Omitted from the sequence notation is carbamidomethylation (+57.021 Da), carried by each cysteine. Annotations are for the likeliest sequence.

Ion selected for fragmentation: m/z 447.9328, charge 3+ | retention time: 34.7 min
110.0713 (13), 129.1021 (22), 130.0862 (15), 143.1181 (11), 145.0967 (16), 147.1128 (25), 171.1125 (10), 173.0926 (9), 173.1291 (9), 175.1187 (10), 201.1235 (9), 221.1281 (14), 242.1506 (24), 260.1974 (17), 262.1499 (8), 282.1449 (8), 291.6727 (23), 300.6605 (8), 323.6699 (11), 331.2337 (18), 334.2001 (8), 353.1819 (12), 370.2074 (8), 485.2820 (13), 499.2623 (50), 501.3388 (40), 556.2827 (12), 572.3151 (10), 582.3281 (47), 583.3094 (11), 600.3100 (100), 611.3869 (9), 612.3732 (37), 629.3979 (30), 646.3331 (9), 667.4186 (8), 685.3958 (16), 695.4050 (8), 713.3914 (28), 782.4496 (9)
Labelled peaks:
147.1128 y1 +K
260.1974 y2 +L
331.2337 y3 +A
501.3388 y5 +GI
629.3979 y6 +Q
499.2623 b5
600.3100 b6 +T
300.6605 b6²⁺
713.3914 b7 +L
129.1021 y1-H2O
130.0862 y1-NH3
612.3732 y6-NH3
572.3151 a6
685.3958 a7
143.1181 internal-GI-CO
171.1125 internal-GI
242.1506 internal-LQ
370.2074 internal-QGIA
Hits:
  VRAGDTLQGIALK 99%
Chemical formula: C58H104N18O18 | Calculated mass: 1340.7776 Da | Backbone bonds with an ion: 7 of 12 | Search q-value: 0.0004 | Residues the ladder does not order: V1-D5, G9-I10

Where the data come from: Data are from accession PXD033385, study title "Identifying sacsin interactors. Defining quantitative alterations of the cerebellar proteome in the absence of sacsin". Organisms in this study: Homo sapiens and Mus musculus. Experimental condition: strain: C57BL/6; material: cerebellum; genotype: Sacs knockout; extract: whole tissue lysate (8 M urea); method: Orbitrap Exploris 480. Enzyme used for proteolysis: trypsin. The fragmentation method was HCD.